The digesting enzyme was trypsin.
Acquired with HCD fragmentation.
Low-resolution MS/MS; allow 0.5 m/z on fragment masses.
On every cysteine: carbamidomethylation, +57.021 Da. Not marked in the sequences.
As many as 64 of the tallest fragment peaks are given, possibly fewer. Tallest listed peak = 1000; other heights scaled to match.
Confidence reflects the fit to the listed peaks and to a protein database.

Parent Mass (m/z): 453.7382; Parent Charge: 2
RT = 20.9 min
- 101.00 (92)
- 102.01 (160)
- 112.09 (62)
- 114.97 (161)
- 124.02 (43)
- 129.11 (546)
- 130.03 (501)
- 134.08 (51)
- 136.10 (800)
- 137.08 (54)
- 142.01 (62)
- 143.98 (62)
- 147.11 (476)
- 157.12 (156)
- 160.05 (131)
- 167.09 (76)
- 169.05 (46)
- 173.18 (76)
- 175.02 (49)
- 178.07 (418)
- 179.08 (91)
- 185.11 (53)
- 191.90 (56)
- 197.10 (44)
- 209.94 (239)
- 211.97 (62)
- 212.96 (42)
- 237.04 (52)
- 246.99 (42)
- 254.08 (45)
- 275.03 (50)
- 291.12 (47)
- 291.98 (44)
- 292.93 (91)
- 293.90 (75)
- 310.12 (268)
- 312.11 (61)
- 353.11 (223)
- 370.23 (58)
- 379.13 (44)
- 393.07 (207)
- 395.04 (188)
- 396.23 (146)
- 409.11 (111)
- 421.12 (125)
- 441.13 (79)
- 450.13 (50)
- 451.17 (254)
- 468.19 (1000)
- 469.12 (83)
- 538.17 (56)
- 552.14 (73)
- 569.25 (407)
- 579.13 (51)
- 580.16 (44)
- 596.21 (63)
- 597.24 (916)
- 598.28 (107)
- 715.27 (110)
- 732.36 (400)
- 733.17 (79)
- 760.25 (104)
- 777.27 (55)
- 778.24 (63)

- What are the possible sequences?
    RPVDEYK - 0.99

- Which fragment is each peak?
  147.11 y1; 310.12 y2; 254.08 b2; 353.11 b3; 468.19 b4; 597.24 b5; 760.25 b6; 421.12 y3-18; 237.04 b2-17; 450.13 b4-18; 451.17 b4-17; 129.11 a1; 136.10 imm. Y; 469.12 b4 iso1; 598.28 b5 iso1